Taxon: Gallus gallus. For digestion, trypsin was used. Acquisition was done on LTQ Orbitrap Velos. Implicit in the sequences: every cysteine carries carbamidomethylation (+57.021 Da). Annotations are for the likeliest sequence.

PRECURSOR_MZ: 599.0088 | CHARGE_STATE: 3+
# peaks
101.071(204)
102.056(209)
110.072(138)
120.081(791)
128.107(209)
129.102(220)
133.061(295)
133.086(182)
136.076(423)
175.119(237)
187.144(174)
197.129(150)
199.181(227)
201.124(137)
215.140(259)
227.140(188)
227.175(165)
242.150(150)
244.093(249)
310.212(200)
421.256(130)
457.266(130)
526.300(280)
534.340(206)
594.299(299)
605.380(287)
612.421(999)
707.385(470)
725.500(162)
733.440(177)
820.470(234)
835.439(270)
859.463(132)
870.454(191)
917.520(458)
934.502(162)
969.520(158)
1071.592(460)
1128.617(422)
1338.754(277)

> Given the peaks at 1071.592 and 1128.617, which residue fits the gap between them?
The distance between the peaks is 57.025, which fits the residue mass of glycine (G), 57.021.

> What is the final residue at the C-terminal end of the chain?
Arginine, R.

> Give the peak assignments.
{"175.119": "y1+ +R", "421.256": "y3+ +VF", "534.340": "y4+ +L", "605.380": "y5+ +A", "733.440": "y6+ +Q", "820.470": "y7+ +S", "917.520": "y8+ +P", "1071.592": "y10+ +PG", "1128.617": "y11+ +G", "1338.754": "y13+ +PL", "215.140": "b2+ +LT", "457.266": "b4+ +LE", "197.129": "b2-H2O+", "310.212": "b3-H2O+", "187.144": "a2+", "101.071": "immonium Q", "102.056": "immonium E", "120.081": "immonium F"}

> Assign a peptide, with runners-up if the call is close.
1) LTLEPLGPGPSQALVFR	99%